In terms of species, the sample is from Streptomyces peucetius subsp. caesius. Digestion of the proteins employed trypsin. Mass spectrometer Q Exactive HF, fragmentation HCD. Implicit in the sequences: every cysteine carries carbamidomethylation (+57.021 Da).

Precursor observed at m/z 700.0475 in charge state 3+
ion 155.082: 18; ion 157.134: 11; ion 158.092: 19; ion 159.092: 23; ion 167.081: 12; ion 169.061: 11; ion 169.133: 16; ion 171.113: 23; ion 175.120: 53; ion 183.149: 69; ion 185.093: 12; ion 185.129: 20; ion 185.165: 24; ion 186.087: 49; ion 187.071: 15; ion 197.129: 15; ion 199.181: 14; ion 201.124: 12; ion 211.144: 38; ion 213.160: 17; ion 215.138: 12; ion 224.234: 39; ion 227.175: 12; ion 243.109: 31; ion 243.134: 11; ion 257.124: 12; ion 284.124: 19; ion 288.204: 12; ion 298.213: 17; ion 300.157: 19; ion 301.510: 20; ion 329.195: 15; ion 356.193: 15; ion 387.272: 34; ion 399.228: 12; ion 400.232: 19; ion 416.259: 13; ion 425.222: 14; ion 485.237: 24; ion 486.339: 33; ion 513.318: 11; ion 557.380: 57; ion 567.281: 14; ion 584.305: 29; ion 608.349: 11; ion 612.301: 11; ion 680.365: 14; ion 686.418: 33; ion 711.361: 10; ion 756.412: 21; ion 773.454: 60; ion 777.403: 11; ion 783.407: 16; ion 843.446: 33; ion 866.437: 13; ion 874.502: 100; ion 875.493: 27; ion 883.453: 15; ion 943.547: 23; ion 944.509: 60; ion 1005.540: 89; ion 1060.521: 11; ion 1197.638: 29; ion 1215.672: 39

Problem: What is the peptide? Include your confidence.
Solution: NAGLEVIGEPIMTSEAVVIR [very high]

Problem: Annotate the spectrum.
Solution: {"a2+": 158.092, "b2-NH3+": 169.061, "GL internal": 171.113, "y1+": 175.120, "PI-CO internal": 183.149, "VI-CO internal": 185.165, "b2+": 186.087, "GE internal": 187.071, "PI internal": 211.144, "VI internal": 213.160, "LE-CO internal": 215.138, "b3+": 243.109, "LE internal": 243.134, "GEP internal": 284.124, "y2+": 288.204, "GLE internal": 300.157, "b4+": 356.193, "y3+": 387.272, "GLEV internal": 399.228, "b5+": 485.237, "y4+": 486.339, "y5+": 557.380, "b6-NH3+": 567.281, "b6+": 584.305, "y11++": 608.349, "b7-NH3+": 680.365, "y6+": 686.418, "y7+": 773.454, "y8+": 874.502, "b9+": 883.453, "y9+": 1005.540, "y11+": 1215.672}

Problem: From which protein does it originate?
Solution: ATP phosphoribosyltransferase (hisG, A0ABY6I4W2), residues 164 to 183.

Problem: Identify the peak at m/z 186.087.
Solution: At m/z 186.087: b2+, corresponding to the first 2 residues (NA), charge 1+.

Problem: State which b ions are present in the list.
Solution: b2, b3, b4, b5, b6 and b9.

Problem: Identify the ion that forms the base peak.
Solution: At m/z 874.502: y8+, corresponding to the last 8 residues (TSEAVVIR), charge 1+.